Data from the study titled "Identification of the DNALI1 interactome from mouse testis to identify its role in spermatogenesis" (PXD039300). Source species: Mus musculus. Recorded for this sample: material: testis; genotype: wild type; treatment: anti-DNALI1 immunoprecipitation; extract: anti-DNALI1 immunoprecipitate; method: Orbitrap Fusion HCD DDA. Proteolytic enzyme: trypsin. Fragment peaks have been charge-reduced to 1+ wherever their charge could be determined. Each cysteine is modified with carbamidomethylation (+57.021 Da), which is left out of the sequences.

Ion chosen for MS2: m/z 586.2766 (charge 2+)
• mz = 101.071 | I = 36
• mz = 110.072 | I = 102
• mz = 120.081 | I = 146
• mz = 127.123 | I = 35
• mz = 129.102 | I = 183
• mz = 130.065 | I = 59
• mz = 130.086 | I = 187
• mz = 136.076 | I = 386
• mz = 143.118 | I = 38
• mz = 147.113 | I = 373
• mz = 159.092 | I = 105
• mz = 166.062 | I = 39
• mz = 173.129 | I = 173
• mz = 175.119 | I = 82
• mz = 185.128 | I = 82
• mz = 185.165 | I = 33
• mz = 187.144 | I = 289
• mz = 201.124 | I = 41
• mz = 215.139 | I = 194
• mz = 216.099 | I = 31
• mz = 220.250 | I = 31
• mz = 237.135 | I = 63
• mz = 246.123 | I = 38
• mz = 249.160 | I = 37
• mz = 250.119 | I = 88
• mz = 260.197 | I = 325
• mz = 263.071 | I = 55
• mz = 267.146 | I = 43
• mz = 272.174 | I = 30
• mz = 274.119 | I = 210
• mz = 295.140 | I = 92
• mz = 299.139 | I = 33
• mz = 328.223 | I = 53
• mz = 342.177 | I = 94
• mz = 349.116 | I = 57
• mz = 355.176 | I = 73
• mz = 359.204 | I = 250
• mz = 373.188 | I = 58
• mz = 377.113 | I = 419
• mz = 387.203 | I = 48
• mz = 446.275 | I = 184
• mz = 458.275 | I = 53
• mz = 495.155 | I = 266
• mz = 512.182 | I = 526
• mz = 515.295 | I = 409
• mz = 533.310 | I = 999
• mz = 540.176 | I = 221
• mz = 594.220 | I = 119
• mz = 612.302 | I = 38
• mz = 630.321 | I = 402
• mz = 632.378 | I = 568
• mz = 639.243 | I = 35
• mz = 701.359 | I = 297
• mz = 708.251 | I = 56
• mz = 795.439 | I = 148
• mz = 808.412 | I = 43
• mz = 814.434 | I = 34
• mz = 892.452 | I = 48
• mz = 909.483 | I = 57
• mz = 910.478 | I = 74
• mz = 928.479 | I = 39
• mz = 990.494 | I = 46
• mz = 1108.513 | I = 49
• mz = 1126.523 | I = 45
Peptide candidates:
* TDCYRESIK | very low, 35%
* NM[+15.9949]DMEKFLK | very low, 5%
Neutral mass: 1170.539 Da
Fragment annotation under the best match:
632.38  y5
512.18  a4
377.11  b3
136.08  Y immonium
147.11  y1
260.20  y2
540.18  b4
130.09  y1-NH3
129.10  y1-H2O
795.44  y6
349.12  a3